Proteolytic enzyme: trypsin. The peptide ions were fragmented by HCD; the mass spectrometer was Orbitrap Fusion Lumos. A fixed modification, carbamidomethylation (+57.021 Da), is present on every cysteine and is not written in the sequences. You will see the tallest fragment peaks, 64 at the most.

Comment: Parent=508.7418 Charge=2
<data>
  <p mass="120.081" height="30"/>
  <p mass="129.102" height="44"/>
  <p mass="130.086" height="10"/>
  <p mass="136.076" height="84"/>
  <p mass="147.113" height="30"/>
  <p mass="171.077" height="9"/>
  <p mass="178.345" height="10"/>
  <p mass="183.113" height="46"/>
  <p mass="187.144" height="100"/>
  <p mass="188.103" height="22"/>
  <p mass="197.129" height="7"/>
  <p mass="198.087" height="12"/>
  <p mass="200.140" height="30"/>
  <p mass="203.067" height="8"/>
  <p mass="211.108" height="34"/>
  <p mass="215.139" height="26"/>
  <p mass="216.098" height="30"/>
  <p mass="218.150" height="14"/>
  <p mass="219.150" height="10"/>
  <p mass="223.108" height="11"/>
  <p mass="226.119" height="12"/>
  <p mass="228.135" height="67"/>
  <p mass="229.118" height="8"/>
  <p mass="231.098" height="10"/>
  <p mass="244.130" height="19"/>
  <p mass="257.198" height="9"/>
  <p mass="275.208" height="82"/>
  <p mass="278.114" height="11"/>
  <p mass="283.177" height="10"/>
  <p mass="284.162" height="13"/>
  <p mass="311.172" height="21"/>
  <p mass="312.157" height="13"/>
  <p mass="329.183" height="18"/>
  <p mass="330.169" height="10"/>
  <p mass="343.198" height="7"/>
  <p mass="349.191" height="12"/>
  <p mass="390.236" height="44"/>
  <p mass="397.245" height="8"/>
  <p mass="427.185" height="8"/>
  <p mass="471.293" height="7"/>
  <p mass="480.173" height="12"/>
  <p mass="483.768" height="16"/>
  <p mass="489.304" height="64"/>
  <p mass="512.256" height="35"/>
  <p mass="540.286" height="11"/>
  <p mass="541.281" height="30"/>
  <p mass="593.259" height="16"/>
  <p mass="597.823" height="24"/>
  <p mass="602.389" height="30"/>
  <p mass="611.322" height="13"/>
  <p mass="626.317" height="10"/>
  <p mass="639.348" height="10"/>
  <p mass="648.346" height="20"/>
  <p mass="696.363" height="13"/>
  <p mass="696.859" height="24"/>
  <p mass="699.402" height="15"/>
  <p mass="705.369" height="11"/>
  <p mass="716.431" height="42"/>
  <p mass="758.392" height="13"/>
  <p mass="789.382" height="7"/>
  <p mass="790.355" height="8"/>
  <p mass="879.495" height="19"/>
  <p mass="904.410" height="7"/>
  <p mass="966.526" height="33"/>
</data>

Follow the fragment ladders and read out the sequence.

With a charge of 2+, the precursor at m/z 508.7418 amounts to 1015.469 Da as a neutral molecule.

y-ion series, C-terminus onward, starting at 19.018 (water plus a proton):
y1 147.113: +128.095 = K
y2 218.150: +71.037 = A
y3 349.191: +131.041 = M
y4 512.256: +163.065 = Y
y5 611.322: +99.066 = V
y6 758.392: +147.070 = F
Going from the last y ion to the whole peptide (MH+): 258.08 = tentatively E + E

Combined: [258.08]FVYMAK. These steps give only the mass of each gap.

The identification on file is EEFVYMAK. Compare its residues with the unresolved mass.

258.08: EE, 258.085 by calculation
Peptide mass: 1015.468 Da (calculated).

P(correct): 0.99
Fragment ions: 120.081 [immonium F], 129.102 [y(1)-H2O], 130.086 [y(1)-NH3], 136.076 [immonium Y], 147.113 [y(1)], 200.140 [y(2)-H2O], 218.150 [y(2)], 231.098 [a(2)], 349.191 [y(3)], 512.256 [y(4)], 611.322 [y(5)], 758.392 [y(6)]
Apparently also in the isolation window: LNTLDSYNIVDKK, 3+, precursor 508.28. Ions: 228.135 [b(2)], 275.208 [y(2)], 329.183 [b(3)], 390.236 [y(3)], 489.304 [y(4)], 602.389 [y(5)], 716.431 [y(6)], 879.495 [y(7)], 966.526 [y(8)]